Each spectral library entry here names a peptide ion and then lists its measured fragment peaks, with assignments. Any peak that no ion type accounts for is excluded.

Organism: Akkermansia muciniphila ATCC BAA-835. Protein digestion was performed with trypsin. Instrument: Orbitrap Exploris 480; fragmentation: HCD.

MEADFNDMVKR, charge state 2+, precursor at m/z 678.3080
mz:102.05, i:0.02, id:immonium E
mz:104.05, i:0.34, id:immonium M
mz:120.08, i:0.11, id:immonium F
mz:159.08, i:0.02, id:int AD-CO
mz:173.09, i:0.03, id:int EA-CO
mz:175.12, i:0.22, id:y(1)
mz:183.08, i:0.02, id:int EA-H2O
mz:187.07, i:0.02, id:int AD
mz:201.09, i:0.02, id:int EA
mz:233.10, i:0.57, id:a(2)
mz:243.08, i:0.02, id:b(2)-H2O
mz:261.09, i:0.62, id:b(2)
mz:286.19, i:0.01, id:y(2)-NH3
mz:298.10, i:0.03, id:int EAD-H2O
mz:303.21, i:0.10, id:y(2)
mz:316.11, i:0.04, id:int EAD
mz:332.13, i:0.13, id:b(3)
mz:377.15, i:0.02, id:int DFN
mz:381.70, i:0.02, id:y(6)++
mz:402.28, i:0.07, id:y(3)
mz:447.15, i:0.13, id:b(4)
mz:455.23, i:0.14, id:y(7)++
mz:492.17, i:0.01, id:int DFND
mz:512.75, i:0.12, id:y(8)++
mz:533.32, i:0.24, id:y(4)
mz:539.27, i:0.02, id:y(9)-H2O++
mz:539.75, i:0.03, id:y(9)-NH3++
mz:548.27, i:0.30, id:y(9)++
mz:603.78, i:0.14, id:y(10)-H2O++
mz:612.79, i:0.17, id:y(10)++
mz:631.32, i:0.02, id:y(5)-NH3
mz:648.35, i:0.17, id:y(5)
mz:669.30, i:0.03, id:p-H2O++
mz:669.79, i:0.05, id:p-NH3++
mz:745.36, i:0.07, id:y(6)-NH3
mz:762.39, i:0.42, id:y(6)
mz:892.43, i:0.05, id:y(7)-NH3
mz:909.46, i:0.60, id:y(7)
mz:1006.48, i:0.02, id:y(8)-H2O
mz:1007.46, i:0.05, id:y(8)-NH3
mz:1024.49, i:0.52, id:y(8)
mz:1077.51, i:0.03, id:y(9)-H2O
mz:1078.50, i:0.09, id:y(9)-NH3
mz:1095.52, i:1.00, id:y(9)
mz:1206.56, i:0.06, id:y(10)-H2O
mz:1207.55, i:0.04, id:y(10)-NH3
mz:1224.57, i:0.24, id:y(10)
Confidence in the match: 0.99

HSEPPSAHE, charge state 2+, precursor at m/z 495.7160
mz:110.07, i:1.00, id:immonium H
mz:197.10, i:0.04, id:a(2)
mz:199.11, i:0.03, id:int EP-CO
mz:207.09, i:0.02, id:b(2)-H2O
mz:225.10, i:0.21, id:b(2)
mz:227.10, i:0.02, id:int EP
mz:267.11, i:0.03, id:y(2)-H2O
mz:282.15, i:0.01, id:int PPS
mz:285.12, i:0.23, id:y(2)
mz:336.13, i:0.05, id:b(3)-H2O
mz:353.18, i:0.06, id:int PPSA
mz:354.14, i:0.11, id:b(3)
mz:356.15, i:0.05, id:y(3)
mz:413.18, i:0.04, id:b(8)-H2O++
mz:422.19, i:0.07, id:b(8)++
mz:490.24, i:0.04, id:int PPSAH
mz:540.24, i:0.10, id:y(5)
mz:617.26, i:0.02, id:b(6)-H2O
mz:619.28, i:0.03, id:y(6)-H2O
mz:635.28, i:0.01, id:b(6)
mz:637.29, i:0.56, id:y(6)
mz:678.32, i:0.06, id:a(7)
mz:688.30, i:0.17, id:b(7)-H2O
mz:706.31, i:0.26, id:b(7)
mz:748.32, i:0.11, id:y(7)-H2O
mz:766.34, i:0.04, id:y(7)
mz:835.36, i:0.02, id:y(8)-H2O
mz:853.37, i:0.15, id:y(8)
Confidence in the match: 0.99

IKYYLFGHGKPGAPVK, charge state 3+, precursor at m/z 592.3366
mz:110.07, i:0.07, id:immonium H
mz:129.10, i:1.00, id:y(1)-H2O
mz:130.09, i:0.03, id:y(1)-NH3
mz:136.08, i:0.05, id:immonium Y
mz:147.11, i:0.05, id:y(1)
mz:225.16, i:0.02, id:b(2)-NH3
mz:242.19, i:0.04, id:b(2)
mz:343.24, i:0.05, id:y(3)
mz:405.25, i:0.02, id:b(3)
mz:445.76, i:0.03, id:y(9)++
mz:474.28, i:0.02, id:y(10)++
mz:547.81, i:0.06, id:y(11)++
mz:554.64, i:0.07, id:y(15)+++
mz:568.35, i:0.12, id:y(6)
mz:604.35, i:0.06, id:y(12)++
mz:685.88, i:0.12, id:y(13)++
mz:753.46, i:0.05, id:y(8)
mz:767.42, i:0.31, id:y(14)++
mz:831.46, i:0.08, id:y(15)++
mz:890.52, i:0.02, id:y(9)
mz:947.54, i:0.07, id:y(10)
mz:1062.53, i:0.02, id:b(9)-NH3
mz:1094.61, i:0.05, id:y(11)
mz:1207.70, i:0.02, id:y(12)
Confidence in the match: 0.99

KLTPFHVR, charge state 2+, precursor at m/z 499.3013
mz:101.11, i:0.07, id:a(1)
mz:110.07, i:0.02, id:immonium H
mz:175.12, i:0.11, id:y(1)
mz:214.19, i:0.02, id:a(2)
mz:215.14, i:0.03, id:int LT
mz:224.18, i:0.06, id:b(2)-H2O
mz:225.16, i:0.06, id:b(2)-NH3
mz:242.19, i:0.11, id:b(2)
mz:274.19, i:0.03, id:y(2)
mz:279.66, i:0.02, id:y(4)++
mz:315.24, i:0.03, id:a(3)
mz:325.22, i:0.02, id:b(3)-H2O
mz:326.21, i:0.03, id:b(3)-NH3
mz:328.19, i:0.09, id:y(5)++
mz:343.24, i:0.09, id:b(3)
mz:369.71, i:0.05, id:y(6)-H2O++
mz:378.71, i:0.14, id:y(6)++
mz:382.19, i:0.01, id:int PFH
mz:394.22, i:0.02, id:y(3)-NH3
mz:411.25, i:0.05, id:y(3)
mz:426.25, i:0.02, id:y(7)-H2O++
mz:483.23, i:0.01, id:int TPFH
mz:490.30, i:0.13, id:p-H2O++
mz:490.79, i:0.11, id:p-NH3++
mz:558.31, i:0.08, id:y(4)
mz:638.34, i:0.05, id:y(5)-NH3
mz:655.37, i:1.00, id:y(5)
mz:738.41, i:0.05, id:y(6)-H2O
mz:739.39, i:0.05, id:y(6)-NH3
mz:756.41, i:0.78, id:y(6)
mz:823.48, i:0.01, id:b(7)
mz:851.48, i:0.04, id:y(7)-H2O
mz:869.50, i:0.44, id:y(7)
Confidence in the match: 0.99